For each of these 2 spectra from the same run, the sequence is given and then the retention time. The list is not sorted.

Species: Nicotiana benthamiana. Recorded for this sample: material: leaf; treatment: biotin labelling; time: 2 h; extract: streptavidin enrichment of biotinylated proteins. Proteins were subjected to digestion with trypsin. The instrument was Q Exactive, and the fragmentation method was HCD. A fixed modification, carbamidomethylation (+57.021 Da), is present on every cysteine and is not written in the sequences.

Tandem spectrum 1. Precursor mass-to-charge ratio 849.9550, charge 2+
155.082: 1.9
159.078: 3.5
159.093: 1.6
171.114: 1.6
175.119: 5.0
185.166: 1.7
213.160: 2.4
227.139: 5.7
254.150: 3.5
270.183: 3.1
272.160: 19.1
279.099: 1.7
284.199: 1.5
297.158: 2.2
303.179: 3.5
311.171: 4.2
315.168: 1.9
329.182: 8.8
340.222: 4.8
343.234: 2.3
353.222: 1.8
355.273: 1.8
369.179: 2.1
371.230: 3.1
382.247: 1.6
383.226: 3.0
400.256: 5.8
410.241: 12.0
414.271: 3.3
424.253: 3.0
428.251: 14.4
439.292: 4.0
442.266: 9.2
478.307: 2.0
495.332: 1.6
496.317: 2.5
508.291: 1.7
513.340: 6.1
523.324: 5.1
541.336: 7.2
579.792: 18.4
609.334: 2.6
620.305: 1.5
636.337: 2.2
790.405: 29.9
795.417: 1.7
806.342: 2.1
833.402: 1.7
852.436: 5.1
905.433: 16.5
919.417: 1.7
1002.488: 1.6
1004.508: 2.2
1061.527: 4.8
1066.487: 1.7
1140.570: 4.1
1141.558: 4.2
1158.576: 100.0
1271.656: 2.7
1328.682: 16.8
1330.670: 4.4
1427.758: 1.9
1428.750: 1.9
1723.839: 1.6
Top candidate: SALVGLPGVN[Deamidated]GLSTEQR
Estimated confidence: 99%
Other contenders: -
Explained peaks:
y11	1158.576
y7	790.405
b3	272.160
y11²⁺	579.792
y13	1328.682
y8	905.433
b5	428.251
b5-H2O	410.241
b6	541.336
a6	513.340
a5	400.256
b6-H2O	523.324
y1	175.119
y10	1061.527
y11-NH3	1141.558
y11-H2O	1140.570
b2	159.078
y2	303.179
b3-H2O	254.150
internal LVG	270.183
b4	371.230
y12	1271.656
internal LV	213.160
a4	343.234
y12²⁺	636.337
y9	1004.508
internal PGVN[Deamidated]	369.179
internal PG	155.082
y14 M+1	1428.750
y14	1427.758
b4-H2O	353.222
internal LV-CO	185.166
internal GL	171.114
y5	620.305
internal ALV	284.199
RT (min): 36.8

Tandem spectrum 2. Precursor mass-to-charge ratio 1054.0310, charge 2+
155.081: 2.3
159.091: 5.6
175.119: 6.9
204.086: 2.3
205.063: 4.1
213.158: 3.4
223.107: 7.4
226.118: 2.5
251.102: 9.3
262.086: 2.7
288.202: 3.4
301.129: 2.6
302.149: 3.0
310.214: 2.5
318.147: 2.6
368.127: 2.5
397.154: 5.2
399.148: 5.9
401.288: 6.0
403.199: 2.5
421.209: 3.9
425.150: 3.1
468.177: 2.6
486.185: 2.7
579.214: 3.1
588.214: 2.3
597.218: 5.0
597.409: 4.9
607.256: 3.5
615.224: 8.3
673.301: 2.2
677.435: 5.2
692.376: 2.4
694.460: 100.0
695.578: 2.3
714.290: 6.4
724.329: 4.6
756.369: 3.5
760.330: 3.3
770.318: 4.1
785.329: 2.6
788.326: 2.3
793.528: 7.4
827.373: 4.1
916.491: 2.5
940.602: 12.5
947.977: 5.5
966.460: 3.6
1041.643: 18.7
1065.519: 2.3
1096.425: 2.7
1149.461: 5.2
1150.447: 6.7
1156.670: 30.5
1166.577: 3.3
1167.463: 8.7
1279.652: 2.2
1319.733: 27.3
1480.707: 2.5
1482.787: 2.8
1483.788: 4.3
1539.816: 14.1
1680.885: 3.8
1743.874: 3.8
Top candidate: SYIGM[Oxidation]GYYN[Deamidated]TFVPPVILR
Estimated confidence: 99%
Other contenders: -
Explained peaks:
y6	694.460
y10	1156.670
y11	1319.733
y9	1041.643
y13	1539.816
y8	940.602
b2	251.102
b10	1167.463
a2	223.107
y7	793.528
y1	175.119
b10-NH3	1150.447
y3	401.288
y6-NH3	677.435
b10-H2O	1149.461
y5	597.409
b7-CH4SO	724.329
y12 M+1	1483.788
internal GM[Oxidation]	205.063
b7-H2O	770.318
b4	421.209
y15	1743.874
b6-H2O	607.256
y2	288.202
internal VI	213.158
a7	760.330
internal GM[Oxidation]GY	425.150
y12	1482.787
internal GM[Oxidation]G	262.086
internal IGM[Oxidation]	318.147
internal PVI	310.214
b4-H2O	403.199
internal M[Oxidation]GY	368.127
b7	788.326
RT (min): 48.3